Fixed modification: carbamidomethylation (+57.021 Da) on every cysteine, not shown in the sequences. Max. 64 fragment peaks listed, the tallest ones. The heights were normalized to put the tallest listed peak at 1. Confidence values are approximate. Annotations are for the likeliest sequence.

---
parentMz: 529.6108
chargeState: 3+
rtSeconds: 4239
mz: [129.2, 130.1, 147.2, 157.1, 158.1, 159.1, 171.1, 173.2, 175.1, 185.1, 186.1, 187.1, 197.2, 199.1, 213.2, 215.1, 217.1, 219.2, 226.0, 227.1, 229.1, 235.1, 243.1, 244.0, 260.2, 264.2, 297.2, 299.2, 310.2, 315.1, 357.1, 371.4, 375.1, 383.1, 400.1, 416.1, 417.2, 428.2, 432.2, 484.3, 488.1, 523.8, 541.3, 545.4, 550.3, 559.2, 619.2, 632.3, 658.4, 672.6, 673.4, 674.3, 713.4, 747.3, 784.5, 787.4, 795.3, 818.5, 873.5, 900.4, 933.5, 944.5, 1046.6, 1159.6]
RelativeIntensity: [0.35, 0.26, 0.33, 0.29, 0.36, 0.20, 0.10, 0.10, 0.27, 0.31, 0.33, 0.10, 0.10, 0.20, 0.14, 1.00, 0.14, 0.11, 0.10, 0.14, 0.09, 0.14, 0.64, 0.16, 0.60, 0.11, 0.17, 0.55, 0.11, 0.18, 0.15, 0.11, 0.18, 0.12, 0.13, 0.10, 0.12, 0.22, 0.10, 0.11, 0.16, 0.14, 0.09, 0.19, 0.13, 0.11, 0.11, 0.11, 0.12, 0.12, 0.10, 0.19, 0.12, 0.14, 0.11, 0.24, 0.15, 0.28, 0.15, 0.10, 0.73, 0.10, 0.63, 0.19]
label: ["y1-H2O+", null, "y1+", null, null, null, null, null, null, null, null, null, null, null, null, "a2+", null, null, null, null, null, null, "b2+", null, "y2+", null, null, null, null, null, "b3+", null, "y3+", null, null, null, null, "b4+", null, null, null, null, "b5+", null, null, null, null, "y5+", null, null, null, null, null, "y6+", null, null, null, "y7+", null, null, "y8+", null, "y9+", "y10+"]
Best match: LENALLDADEKDLK
Reliability: confident
Elemental formula: C68H115N17O26
Theoretical neutral mass: 1585.8199 Da
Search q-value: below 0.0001
Order not shown by the fragments: L1-E2, E10-K11

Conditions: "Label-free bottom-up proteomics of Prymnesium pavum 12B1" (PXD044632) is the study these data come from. Species sampled: Prymnesium parvum. enzyme=trypsin. The peptide ions were fragmented by HCD; the mass spectrometer was Orbitrap Fusion. MS2 resolution: low (0.5 m/z tolerance).